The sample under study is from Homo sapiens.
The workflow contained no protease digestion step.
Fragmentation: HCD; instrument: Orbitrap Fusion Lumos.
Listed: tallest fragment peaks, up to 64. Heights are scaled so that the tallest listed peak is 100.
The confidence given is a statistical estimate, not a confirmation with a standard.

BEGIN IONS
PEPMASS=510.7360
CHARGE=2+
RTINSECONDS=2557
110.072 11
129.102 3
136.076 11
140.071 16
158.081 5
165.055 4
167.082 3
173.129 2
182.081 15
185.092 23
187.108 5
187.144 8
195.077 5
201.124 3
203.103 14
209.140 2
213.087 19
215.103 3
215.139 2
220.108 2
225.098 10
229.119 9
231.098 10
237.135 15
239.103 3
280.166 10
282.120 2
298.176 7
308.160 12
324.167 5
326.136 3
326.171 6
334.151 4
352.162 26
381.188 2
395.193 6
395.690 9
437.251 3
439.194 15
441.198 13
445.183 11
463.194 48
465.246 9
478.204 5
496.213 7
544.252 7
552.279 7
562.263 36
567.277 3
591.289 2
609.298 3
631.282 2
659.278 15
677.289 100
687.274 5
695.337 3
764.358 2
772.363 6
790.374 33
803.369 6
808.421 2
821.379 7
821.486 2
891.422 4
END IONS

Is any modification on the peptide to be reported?
No, there is none to report.

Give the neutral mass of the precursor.
First m/z − 1.00728, then × 2: 1019.457 Da.

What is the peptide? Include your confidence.
ETIDVHSGY
Estimated confidence: 99%

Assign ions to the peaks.
677.289 y6 | 463.194 y4 | 562.263 y5 | 790.374 y7 | 352.162 internal DVH | 213.087 b2-H2O | 439.194 internal DVHS | 237.135 internal VH | 182.081 y1 | 659.278 y6-H2O | 203.103 a2 | 441.198 b4-H2O | 445.183 y4-H2O | 136.076 imm(Y) | 110.072 imm(H) | 225.098 internal HS | 231.098 b2 | 395.690 y7(2+) | 465.246 internal IDVH | 229.119 internal ID | 187.144 internal TI-CO | 544.252 y5-H2O | 821.379 b8-H2O | 326.171 b3-H2O | 772.363 y7-H2O | 324.167 internal VHS | 187.108 internal DV-CO | 891.422 y8 | 239.103 y2 | 215.103 internal DV | 326.136 y3 | 201.124 internal ID-CO | 695.337 b6 | 215.139 internal TI | 764.358 b7-H2O | 381.188 internal VHSG | 282.120 internal HSG | 209.140 internal VH-CO

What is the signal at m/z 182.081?
The ion at m/z 182.081 is y1, corresponding to the last residue (Y), charge 1+.

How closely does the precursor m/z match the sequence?
By calculation the m/z is 510.7353, which means an error of +1.4 ppm.